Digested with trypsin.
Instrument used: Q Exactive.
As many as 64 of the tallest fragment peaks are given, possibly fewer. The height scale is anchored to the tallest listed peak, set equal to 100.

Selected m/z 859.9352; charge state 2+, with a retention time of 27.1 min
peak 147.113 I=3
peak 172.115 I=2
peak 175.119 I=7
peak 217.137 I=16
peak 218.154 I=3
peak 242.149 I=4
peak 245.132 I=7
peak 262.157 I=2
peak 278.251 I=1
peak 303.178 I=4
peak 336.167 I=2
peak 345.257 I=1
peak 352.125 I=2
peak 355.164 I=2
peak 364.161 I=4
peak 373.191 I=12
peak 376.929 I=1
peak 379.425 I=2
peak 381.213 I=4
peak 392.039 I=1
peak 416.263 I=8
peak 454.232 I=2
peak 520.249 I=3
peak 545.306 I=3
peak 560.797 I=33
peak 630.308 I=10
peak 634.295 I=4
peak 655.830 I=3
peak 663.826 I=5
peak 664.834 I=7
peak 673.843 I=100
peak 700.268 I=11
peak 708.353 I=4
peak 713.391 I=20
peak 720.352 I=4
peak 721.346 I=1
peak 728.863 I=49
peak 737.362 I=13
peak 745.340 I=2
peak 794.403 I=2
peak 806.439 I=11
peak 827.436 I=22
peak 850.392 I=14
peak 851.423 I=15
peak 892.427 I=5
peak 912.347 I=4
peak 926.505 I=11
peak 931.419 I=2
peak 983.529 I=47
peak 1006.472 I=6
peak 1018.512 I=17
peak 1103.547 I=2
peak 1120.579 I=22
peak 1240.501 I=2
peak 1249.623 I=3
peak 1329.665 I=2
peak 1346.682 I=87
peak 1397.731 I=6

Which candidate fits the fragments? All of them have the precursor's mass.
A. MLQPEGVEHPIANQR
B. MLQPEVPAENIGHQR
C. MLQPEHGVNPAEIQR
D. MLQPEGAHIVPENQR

Candidate C. For the b and y ions, the match counts are 10 for A, 10 for B, 19 for C and 10 for D.

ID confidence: very high, 99%
Ions assigned:
y1	175.119
a2	217.137
internal-LQ	242.149
b2	245.132
y2	303.178
internal-PEH	364.161
b3	373.191
y3	416.263
internal-PEHGV	520.249
y4	545.306
y10(2+)	560.797
internal-PEHGVN	634.295
y12-18(2+)	664.834
y12(2+)	673.843
y6	713.391
y13-18(2+)	728.863
y14(2+)	794.403
y7	827.436
parent-17(2+)	851.423
b8	892.427
y8	926.505
y9	983.529
b9	1006.472
b10	1103.547
y10	1120.579
y11	1249.623
y12-17	1329.665
y12	1346.682